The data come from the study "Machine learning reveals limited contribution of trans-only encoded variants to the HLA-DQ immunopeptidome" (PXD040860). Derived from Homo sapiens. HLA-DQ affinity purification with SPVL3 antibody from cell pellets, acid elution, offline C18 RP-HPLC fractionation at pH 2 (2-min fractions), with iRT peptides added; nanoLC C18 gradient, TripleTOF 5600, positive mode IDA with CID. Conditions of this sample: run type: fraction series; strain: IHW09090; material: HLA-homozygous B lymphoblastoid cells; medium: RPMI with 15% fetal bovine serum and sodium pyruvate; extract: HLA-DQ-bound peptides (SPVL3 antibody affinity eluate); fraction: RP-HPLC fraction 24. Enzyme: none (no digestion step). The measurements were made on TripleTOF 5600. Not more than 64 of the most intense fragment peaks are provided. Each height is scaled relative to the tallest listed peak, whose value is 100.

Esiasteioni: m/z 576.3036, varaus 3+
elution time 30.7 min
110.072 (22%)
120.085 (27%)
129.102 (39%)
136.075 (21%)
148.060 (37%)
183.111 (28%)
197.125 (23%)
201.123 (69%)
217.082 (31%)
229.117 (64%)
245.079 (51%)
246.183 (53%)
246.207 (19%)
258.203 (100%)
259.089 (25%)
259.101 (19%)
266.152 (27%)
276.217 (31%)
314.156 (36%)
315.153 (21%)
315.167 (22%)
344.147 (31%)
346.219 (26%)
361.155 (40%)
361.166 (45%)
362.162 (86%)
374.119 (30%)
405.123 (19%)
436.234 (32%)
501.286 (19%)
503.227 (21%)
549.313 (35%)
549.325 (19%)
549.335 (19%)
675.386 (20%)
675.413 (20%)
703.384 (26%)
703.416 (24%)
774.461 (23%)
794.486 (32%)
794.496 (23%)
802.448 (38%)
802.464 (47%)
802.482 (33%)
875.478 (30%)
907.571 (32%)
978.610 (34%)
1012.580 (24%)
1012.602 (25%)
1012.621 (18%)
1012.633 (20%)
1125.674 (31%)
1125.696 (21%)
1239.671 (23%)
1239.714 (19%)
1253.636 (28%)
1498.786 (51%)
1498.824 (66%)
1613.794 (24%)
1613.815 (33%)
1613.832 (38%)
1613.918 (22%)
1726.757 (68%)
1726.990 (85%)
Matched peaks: 246.183 = y2 +KV, 794.486 = y7, 907.571 = y8 +L, 978.610 = y9 +A, 1125.674 = y10 +F, 1498.786 = y13 +DEE, 1613.815 = y14 +D, 229.117 = b2 +LD, 344.147 = b3 +D, 201.123 = a2, 374.119 = internal-DEE, 110.072 = immonium H
Putative IDs:
1. LDDEEFALANHLIKV [near certain, 99%]
Error: -2.8 ppm
Bonds covered: 8 of 14
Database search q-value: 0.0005
Protein: EH domain-containing protein 1 (EHD1, Q9H4M9)
Protein positions: 496-510
Species: Homo sapiens